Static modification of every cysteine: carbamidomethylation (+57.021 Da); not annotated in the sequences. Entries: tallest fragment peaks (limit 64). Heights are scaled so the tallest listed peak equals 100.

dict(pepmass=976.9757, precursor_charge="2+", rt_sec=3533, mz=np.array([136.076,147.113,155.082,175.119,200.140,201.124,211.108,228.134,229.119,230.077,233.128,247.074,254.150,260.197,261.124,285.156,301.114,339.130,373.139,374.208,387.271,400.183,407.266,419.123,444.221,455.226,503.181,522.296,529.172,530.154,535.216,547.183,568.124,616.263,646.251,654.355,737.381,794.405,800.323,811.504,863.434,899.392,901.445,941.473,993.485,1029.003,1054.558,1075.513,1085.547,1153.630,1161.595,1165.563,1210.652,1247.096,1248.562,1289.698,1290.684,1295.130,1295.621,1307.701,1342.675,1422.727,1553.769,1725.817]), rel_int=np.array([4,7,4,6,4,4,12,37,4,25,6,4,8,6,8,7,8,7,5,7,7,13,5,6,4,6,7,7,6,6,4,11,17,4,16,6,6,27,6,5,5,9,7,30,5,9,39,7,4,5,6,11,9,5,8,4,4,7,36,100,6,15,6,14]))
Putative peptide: VQGN(deam)MDPGVLFGSQDFIK (prob. 99%)
Mods: deamidation on N4
Backbone bonds with an ion: 15 of 17
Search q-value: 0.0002
Protein: Uroporphyrinogen decarboxylase (hemE, P54224)
Location: 287-304
Measured neutral mass: 1951.937 Da
Residues whose order the peaks leave open: V1-Q2, S13-Q14
Annotated peaks: 1307.701 [y12]; 1054.558 [y9]; 228.134 [b2]; 941.473 [y8]; 794.405 [y7]; 646.251 [b6]; 1422.727 [y13]; 1725.817 [y16]; 400.183 [b4]; 211.108 [b2-NH3]; 899.392 [b9]; 1210.652 [y11]; 301.114 [internal QGN(deam)]; 254.150 [internal PGV]; 285.156 [b3]; 147.113 [y1]; 522.296 [y4]; 654.355 [y12^2+]; 419.123 [internal GN(deam)MD]; 737.381 [y6]; 800.323 [b8]; 1553.769 [y14]; 260.197 [y2]; 1153.630 [y10]; 407.266 [y3]; 247.074 [internal N(deam)M]; 1290.684 [y12-NH3]; 1289.698 [y12-H2O]; 155.082 [internal PG]; 200.140 [a2]

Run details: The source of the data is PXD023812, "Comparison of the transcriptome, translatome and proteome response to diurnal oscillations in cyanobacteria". The sample is from Synechocystis sp. PCC 6803 substr. GT-I. Proteolysis was carried out with trypsin. How were the spectra acquired? On Q Exactive HF, using HCD.